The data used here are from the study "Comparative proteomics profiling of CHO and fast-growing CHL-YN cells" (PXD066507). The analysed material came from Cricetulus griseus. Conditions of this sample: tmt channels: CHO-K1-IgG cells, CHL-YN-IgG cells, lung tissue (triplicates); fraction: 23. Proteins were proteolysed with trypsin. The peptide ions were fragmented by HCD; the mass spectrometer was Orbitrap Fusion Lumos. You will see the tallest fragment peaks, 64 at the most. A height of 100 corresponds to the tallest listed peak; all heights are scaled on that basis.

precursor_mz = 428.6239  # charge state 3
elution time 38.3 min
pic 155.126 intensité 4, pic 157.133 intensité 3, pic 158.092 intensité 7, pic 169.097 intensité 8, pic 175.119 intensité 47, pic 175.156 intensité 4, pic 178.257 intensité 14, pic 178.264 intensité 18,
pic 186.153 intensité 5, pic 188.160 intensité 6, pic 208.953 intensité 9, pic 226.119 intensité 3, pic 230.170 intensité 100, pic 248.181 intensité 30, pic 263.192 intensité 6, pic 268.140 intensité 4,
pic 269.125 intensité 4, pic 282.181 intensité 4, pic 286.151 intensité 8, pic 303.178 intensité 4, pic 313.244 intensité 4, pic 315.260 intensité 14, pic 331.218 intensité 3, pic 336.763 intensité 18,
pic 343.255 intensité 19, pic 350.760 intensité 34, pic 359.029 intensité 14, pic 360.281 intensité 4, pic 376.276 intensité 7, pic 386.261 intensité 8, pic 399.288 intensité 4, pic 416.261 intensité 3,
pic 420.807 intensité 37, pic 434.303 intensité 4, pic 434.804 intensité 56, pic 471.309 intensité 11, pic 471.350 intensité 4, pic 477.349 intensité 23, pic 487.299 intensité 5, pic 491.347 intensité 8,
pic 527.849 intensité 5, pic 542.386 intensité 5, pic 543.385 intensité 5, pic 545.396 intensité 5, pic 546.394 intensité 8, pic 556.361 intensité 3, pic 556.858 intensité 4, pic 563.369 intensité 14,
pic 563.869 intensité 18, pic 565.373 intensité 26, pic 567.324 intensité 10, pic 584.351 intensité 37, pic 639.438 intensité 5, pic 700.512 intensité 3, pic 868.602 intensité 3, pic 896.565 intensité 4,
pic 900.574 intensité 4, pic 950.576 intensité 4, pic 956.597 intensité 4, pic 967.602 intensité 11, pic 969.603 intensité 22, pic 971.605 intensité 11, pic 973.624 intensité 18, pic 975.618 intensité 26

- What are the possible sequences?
  [TMT6plex]-IK[TMT6plex]PALQR (confidence 0.95)

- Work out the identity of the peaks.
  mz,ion
158.092,y1-NH3
175.119,y1
230.170,intact tag
282.181,int. PAL
286.151,y2-NH3
303.178,y2
315.260,a1
343.255,b1
350.760,b2++
399.288,b3++
416.261,y3
434.804,b4++
471.309,y6++
487.299,y4
491.347,b5++
567.324,y5-NH3
584.351,y5
639.438,int. K[TMT6plex]PAL
700.512,b2
868.602,b4

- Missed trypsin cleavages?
  The peptide contains none.